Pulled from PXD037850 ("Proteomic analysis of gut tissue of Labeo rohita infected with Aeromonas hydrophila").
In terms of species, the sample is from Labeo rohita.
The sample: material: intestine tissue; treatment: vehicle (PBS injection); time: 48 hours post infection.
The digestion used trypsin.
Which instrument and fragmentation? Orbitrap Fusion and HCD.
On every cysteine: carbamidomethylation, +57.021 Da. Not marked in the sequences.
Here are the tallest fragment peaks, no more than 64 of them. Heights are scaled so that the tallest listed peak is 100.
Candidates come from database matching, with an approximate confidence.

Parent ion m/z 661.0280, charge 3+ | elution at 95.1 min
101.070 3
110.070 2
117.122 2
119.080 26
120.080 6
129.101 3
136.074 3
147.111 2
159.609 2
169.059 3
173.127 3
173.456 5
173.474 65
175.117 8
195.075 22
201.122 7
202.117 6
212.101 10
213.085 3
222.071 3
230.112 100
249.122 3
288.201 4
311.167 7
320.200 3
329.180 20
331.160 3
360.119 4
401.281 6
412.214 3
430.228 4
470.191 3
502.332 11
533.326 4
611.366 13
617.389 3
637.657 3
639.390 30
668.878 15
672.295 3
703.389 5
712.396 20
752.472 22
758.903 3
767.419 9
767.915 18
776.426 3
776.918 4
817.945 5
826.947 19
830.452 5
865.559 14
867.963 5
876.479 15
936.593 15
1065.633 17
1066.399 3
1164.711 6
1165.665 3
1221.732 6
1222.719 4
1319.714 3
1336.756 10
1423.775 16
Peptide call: TQVTQSN[+0.9840]GVEALIHTILR (prob. 99%)
Calculated mass: 1980.0640 Da
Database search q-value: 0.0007
Precursor neutral mass: 1980.062 Da
Stretches of unproven order: T1-Q2
Peak annotations: 101.070 -> imm(Q), 110.070 -> imm(H), 173.127 -> int VT-CO, 175.117 -> y1, 201.122 -> int VT, 202.117 -> a2, 212.101 -> b2-H2O, 213.085 -> b2-NH3, 230.112 -> b2, 288.201 -> y2, 311.167 -> b3-H2O, 320.200 -> y5 2+, 329.180 -> b3, 401.281 -> y3, 412.214 -> b4-H2O, 430.228 -> b4, 502.332 -> y4, 533.326 -> y9 2+, 611.366 -> y11 2+, 639.390 -> y5, 668.878 -> y12 2+, 703.389 -> y13-H2O 2+, 712.396 -> y13 2+, 752.472 -> y6, 767.419 -> y14-H2O 2+, 767.915 -> y14-NH3 2+, 776.426 -> y14 2+, 817.945 -> y15-H2O 2+, 826.947 -> y15 2+, 865.559 -> y7, 867.963 -> y16-NH3 2+, 876.479 -> y16 2+, 936.593 -> y8, 1065.633 -> y9, 1164.711 -> y10, 1221.732 -> y11, 1319.714 -> y12-NH3, 1336.756 -> y12, 1423.775 -> y13